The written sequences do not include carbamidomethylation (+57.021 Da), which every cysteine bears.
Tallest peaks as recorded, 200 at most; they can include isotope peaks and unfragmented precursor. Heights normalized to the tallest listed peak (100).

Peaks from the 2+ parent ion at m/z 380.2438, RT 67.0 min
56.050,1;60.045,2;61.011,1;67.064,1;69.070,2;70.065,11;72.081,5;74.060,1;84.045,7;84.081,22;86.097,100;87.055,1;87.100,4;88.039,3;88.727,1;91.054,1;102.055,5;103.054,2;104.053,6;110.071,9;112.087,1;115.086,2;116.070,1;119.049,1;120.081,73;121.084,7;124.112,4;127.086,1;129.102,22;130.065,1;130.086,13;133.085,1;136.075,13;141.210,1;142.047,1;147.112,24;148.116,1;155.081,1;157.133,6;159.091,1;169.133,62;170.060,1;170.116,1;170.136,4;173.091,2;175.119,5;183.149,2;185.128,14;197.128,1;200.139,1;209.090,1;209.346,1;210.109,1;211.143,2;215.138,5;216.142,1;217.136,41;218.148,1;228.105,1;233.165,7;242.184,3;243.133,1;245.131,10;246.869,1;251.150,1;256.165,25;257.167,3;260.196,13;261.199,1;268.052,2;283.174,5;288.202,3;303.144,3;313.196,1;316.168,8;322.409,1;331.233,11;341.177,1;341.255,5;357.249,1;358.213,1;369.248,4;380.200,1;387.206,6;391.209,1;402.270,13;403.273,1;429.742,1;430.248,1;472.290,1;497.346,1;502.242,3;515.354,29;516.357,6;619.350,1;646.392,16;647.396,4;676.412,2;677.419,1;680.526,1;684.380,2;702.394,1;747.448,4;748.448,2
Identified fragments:
  147.11 y1
  260.20 y2
  331.23 y3
  402.27 y4
  515.35 y5
  646.39 y6
  245.13 b2
  358.21 b3
  129.10 y1-H2O
  130.09 y1-NH3
  242.18 y2-H2O
  217.14 a2
  157.13 internal LA-CO
  185.13 internal LA
  256.17 internal LAA
  316.17 internal MLA
  369.25 internal LAAL
  387.21 internal MLAA
  84.08 imm K-NH3
  86.10 imm L/I
  104.05 imm M
  87.10 imm L/I M+1
  148.12 y1 M+1
  257.17 internal LAA M+1
  261.20 y2 M+1
  403.27 y4 M+1
  516.36 y5 M+1
  647.40 y6 M+1
Shortlist:
#1 LMLAALK (prob. 99%)
Modifications: none; Formula: C35H66N8O8S; Precursor mass error: +0.8 ppm; Stretches of unproven order: none

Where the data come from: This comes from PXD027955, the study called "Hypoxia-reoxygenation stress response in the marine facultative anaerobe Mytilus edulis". Sample source (organism): Mytilus edulis. The study tests how isolated mitochondria of the blue mussel respond to acute hypoxia-reoxygenation stress (10 min anoxia then 15 min reoxygenation) compared with normoxic controls. Enriched mitochondrial phosphoproteins were analysed by label-free LC-MS/MS in five biological replicates per condition. The proteins underwent trypsin digestion. Instrument = Q Exactive.